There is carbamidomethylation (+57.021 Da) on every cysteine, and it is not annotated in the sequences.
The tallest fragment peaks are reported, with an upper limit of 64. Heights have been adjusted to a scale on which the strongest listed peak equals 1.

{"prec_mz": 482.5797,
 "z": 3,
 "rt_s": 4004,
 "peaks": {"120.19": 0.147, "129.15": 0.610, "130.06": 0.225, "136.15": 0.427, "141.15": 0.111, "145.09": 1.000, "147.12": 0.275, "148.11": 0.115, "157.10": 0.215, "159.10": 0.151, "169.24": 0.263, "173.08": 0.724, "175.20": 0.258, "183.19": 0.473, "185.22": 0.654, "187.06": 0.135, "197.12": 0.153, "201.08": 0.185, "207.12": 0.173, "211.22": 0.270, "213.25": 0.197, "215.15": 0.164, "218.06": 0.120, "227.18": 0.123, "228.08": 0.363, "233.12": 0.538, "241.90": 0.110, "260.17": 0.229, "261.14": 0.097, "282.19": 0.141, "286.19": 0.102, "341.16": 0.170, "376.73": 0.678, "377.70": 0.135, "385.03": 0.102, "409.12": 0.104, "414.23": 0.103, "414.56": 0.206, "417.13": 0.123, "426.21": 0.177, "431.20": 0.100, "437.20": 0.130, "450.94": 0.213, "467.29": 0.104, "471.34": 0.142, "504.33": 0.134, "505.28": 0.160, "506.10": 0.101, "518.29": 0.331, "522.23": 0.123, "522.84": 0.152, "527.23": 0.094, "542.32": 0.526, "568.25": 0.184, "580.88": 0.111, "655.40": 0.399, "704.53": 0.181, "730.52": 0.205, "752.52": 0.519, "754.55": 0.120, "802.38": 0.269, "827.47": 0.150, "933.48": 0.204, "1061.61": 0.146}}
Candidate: TALVQMFHSAGQR
Posterior probability: 99%
PTMs: none | Chemical formula: C62H100N20O18S | Precursor mass error: -5.0 ppm | Matched intensity: 27% | Backbone bonds with an ion: 9 of 12 | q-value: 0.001 | Protein match: Intraflagellar transport protein 27 homolog (AB1Y20_015206, A0AB34K046) | Position in protein: 20-32 | Protein's organism: Prymnesium parvum | Neutral mass: 1444.717 Da | Order not fixed by the main ion series: T1-A2, A10-Q12
Fragment matches:
120.19  immonium F
145.09  a(2)
157.10  y(1)-H2O
173.08  b(2)
175.20  y(1)
286.19  b(3)
414.23  y(4)-NH3
431.20  y(4)
467.29  y(8)++
518.29  y(5)
580.88  y(10)++
655.40  y(6)
802.38  y(7)
933.48  y(8)
1061.61  y(9)

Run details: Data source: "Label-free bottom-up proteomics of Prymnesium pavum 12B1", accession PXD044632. The sample was prepared from Prymnesium parvum. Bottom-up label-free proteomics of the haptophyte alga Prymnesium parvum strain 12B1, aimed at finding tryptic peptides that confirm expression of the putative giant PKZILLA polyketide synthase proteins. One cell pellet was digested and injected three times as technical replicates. Recorded for this sample: strain: 12B1; material: lyophilized cell pellet; extract: tryptic peptides (urea/SDS lysate). For digestion, trypsin was used. Mass spectrometer Orbitrap Fusion, fragmentation HCD. Low-resolution MS/MS; allow 0.5 m/z on fragment masses.